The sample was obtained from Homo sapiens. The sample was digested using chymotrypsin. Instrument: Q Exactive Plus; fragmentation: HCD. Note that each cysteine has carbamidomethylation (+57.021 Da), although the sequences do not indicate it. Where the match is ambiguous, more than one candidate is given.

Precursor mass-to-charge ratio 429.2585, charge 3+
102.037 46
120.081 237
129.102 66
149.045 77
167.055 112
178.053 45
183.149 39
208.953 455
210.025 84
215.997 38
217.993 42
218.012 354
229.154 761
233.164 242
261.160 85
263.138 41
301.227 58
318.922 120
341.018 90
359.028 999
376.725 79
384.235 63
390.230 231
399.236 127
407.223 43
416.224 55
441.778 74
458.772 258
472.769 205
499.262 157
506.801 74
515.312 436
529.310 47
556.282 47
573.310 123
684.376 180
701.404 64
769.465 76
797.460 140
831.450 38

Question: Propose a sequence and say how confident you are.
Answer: RVQDGKIFIPL 99%

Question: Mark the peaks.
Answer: {"229.154": "y2", "384.235": "b3", "499.262": "b4", "556.282": "b5", "684.376": "b6", "797.460": "b7", "399.236": "b7++", "472.769": "b8++", "529.310": "b9++", "120.081": "b2-NH3++", "390.230": "b7-H2O++", "769.465": "a7"}

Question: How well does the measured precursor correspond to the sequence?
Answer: With a calculated m/z of 429.2591, the error comes to -1.3 ppm.

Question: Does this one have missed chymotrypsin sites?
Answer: The chain stayed uncut after F8, which makes 1.